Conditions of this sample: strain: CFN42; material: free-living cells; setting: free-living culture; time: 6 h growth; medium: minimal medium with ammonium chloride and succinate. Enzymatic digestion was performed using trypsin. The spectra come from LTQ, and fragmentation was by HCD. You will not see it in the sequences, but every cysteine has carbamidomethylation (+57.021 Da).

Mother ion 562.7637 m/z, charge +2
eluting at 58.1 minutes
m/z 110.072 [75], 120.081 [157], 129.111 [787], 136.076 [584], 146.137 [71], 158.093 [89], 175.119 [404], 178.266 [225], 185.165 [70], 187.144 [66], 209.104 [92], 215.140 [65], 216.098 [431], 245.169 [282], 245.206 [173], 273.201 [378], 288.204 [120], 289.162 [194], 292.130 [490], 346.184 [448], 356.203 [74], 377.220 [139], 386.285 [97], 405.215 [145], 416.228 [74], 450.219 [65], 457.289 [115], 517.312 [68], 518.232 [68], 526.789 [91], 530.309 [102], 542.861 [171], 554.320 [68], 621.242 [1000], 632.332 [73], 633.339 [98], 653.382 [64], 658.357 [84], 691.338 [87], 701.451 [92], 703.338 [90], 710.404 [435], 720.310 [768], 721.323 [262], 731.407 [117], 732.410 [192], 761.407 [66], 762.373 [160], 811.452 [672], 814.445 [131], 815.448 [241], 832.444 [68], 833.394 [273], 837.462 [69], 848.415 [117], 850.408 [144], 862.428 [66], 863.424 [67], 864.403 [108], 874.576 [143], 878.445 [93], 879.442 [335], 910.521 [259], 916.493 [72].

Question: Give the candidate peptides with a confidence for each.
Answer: AGYLVGCDGGR
Probability correct: 99%

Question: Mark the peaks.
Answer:
- 175.119: y1 +R
- 289.162: y3 +GG
- 621.242: y6 +GCD
- 720.310: y7 +V
- 833.394: y8 +L
- 292.130: b3 +AGY
- 405.215: b4 +L
- 158.093: y1-NH3
- 377.220: a4
- 136.076: imm. Y